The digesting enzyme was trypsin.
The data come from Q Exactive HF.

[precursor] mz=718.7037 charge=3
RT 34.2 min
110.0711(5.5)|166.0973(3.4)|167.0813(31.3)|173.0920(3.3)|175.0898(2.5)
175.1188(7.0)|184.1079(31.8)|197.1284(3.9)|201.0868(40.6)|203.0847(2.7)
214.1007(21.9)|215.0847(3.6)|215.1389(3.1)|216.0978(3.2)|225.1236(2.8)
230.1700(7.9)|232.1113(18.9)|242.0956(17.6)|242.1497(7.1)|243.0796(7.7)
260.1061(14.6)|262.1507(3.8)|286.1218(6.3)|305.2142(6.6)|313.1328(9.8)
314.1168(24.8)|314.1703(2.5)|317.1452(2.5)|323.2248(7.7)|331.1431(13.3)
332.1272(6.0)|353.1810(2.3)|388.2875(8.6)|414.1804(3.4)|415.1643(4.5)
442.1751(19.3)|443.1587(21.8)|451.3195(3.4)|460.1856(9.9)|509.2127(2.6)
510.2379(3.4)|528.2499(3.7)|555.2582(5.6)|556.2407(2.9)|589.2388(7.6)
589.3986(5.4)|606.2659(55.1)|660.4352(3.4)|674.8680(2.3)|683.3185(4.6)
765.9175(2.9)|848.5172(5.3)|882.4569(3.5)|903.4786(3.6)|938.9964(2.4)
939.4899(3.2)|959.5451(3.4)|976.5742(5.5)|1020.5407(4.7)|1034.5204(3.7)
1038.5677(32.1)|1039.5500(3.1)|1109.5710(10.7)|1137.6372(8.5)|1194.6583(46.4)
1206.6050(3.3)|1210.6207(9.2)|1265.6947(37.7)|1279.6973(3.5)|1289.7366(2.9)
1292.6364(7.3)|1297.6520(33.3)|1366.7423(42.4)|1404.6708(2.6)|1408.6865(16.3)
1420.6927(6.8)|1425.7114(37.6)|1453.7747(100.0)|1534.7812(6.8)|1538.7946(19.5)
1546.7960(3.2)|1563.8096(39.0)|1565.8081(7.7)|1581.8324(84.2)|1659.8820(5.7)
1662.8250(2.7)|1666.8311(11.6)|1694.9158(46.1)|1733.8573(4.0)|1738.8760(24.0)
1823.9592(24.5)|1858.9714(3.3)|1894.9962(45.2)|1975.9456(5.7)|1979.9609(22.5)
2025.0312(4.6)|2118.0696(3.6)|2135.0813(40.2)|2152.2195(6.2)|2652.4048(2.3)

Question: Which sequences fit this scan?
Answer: QMAEIQSTAGVK[TMTpro]PSC[Carbamidomethyl]SR
Estimated confidence: 99%
Runners-up: none

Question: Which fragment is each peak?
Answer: 175.1188 y1+, 262.1507 y2+, 509.2127 y4+, 606.2659 y5+, 1038.5677 y6+, 1137.6372 y7+, 1194.6583 y8+, 1265.6947 y9+, 1366.7423 y10+, 1453.7747 y11+, 1581.8324 y12+, 1694.9158 y13+, 1823.9592 y14+, 1894.9962 y15+, 260.1061 b2+, 331.1431 b3+, 460.1856 b4+, 589.2388 y5-NH3+, 674.8680 y10-H2O++, 1563.8096 y12-H2O+, 903.4786 y14-H2O++, 938.9964 y15-H2O++, 939.4899 y15-NH3++, 242.0956 b2-H2O+, 243.0796 b2-NH3+, 313.1328 b3-H2O+, 314.1168 b3-NH3+, 442.1751 b4-H2O+, 443.1587 b4-NH3+, 555.2582 b5-H2O+, 556.2407 b5-NH3+, 683.3185 b6-H2O+, 765.9175 b12-H2O++, 232.1113 a2+, 173.0920 int TA, 175.0898 int MA-CO, 201.0868 int AE, 203.0847 int MA, 216.0978 int QS, 242.1497 int IQ, 314.1703 int AEI, 317.1452 int QST, 332.1272 int MAE, 589.3986 int GVK[TMTpro], 660.4352 int AGVK[TMTpro], 305.2142 intact tag